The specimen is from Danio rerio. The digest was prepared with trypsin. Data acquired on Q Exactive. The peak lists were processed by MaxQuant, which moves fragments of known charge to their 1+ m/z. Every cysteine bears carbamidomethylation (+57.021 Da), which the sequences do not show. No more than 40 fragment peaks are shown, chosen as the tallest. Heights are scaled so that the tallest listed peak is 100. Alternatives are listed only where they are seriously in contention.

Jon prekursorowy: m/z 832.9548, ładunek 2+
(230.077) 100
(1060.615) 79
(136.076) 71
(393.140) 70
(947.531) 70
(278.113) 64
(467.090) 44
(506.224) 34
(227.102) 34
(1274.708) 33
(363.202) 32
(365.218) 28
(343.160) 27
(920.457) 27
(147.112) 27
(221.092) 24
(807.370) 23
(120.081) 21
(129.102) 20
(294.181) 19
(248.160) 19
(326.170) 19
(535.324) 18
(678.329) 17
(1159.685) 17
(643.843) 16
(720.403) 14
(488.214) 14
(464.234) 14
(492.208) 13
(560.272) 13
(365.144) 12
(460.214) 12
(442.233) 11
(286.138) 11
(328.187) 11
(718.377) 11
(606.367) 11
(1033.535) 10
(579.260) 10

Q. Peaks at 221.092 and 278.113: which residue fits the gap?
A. Gap: 57.021 | Match: glycine (G) | Residue mass: 57.021

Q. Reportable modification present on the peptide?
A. No.

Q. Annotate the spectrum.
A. [(147.112, "y1 +K"), (294.181, "y2 +F"), (365.218, "y3 +A"), (535.324, "y5 +GI"), (606.367, "y6 +A"), (720.403, "y7 +N"), (947.531, "y9 +IN"), (1060.615, "y10 +L"), (1159.685, "y11 +V"), (1274.708, "y12 +D"), (221.092, "b2 +YG"), (278.113, "b3 +G"), (506.224, "b5 +LD"), (718.377, "b7 +VL"), (129.102, "y1-H2O"), (488.214, "b5-H2O"), (286.138, "internal GLD"), (328.187, "internal LDV"), (343.160, "internal GGLD"), (120.081, "F immonium"), (136.076, "Y immonium")]

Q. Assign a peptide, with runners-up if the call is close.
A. YGGLDVLINNAGIAFK - confident, 99%

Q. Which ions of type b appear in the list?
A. b2, b3, b5 and b7.

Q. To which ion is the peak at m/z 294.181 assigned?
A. The signal at m/z 294.181 is annotated y2: the last 2 residues (FK), charge 1+.

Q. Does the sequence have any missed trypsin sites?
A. Missed sites: 0.